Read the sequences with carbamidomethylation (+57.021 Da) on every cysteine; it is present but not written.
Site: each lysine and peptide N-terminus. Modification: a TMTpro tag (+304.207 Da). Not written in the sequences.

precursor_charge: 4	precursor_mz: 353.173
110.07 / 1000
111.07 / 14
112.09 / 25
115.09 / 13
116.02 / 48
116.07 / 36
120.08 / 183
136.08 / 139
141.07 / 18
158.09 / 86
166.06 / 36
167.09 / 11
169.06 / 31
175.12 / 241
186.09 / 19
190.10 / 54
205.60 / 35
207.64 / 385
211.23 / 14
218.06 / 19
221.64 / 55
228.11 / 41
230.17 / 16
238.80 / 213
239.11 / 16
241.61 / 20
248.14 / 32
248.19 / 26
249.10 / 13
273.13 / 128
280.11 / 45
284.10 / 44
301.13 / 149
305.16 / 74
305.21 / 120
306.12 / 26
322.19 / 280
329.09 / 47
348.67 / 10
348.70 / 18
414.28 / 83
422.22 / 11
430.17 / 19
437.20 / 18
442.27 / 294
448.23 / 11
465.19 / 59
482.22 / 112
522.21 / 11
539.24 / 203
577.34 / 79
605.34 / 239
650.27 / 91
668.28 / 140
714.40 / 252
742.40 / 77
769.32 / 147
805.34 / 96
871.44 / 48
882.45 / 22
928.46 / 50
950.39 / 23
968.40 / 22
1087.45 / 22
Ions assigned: imm(H) 110.07 | b1 442.27 | y2 322.19 | a3 714.40 | y1 175.12 | b2 605.34 | y4 539.24 | imm(F) 120.08 | int. YH 301.13 | y5 668.28 | imm(Y) 136.08 | int. YH-CO 273.13 | whole tag 305.21 | y3 482.22 | y6 805.34 | y5-H2O 650.27 | y1-NH3 158.09 | a1 414.28 | a2 577.34 | b3 742.40 | y2-NH3 305.16 | y3-NH3 465.19 | b1(2+) 221.64 | b5 928.46 | b4 871.44 | b3(3+) 248.14 | imm(R-NH3) 112.09 | y7-H2O 950.39 | y7 968.40 | y3(2+) 241.61 | int. YHE 430.17 | int. GC 218.06 | y4-NH3 522.21 | p-H2O(4+) 348.67
Best candidate: HYHEGCFR, probability 99%
Modified residues: only the fixed ones
Formula: C56[13C]7H89N17[15N]2O16S
Explained intensity: 75%
Cleavages seen: 7 of 7
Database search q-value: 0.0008
From protein: Four and a half LIM domains protein 3 (FHL3, A0A9F5IWJ6)
Location: 60-67
Protein's organism: Python bivittatus
Neutral mass: 1408.663 Da
Order not shown by the fragments: none

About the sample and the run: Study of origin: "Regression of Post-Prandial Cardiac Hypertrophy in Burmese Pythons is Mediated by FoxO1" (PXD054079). Source organism: Python bivittatus. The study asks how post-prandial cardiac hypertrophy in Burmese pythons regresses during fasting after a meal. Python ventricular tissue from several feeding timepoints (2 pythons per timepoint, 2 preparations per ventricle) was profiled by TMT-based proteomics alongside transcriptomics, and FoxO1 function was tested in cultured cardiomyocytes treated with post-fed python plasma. Recorded for this sample: material: heart ventricle tissue; mixed: pooled feeding timepoints (TMT multiplex). Protease used: trypsin. Measurements were performed with Q Exactive HF-X as the instrument. The peak lists were processed by MaxQuant, which moves fragments of known charge to their 1+ m/z.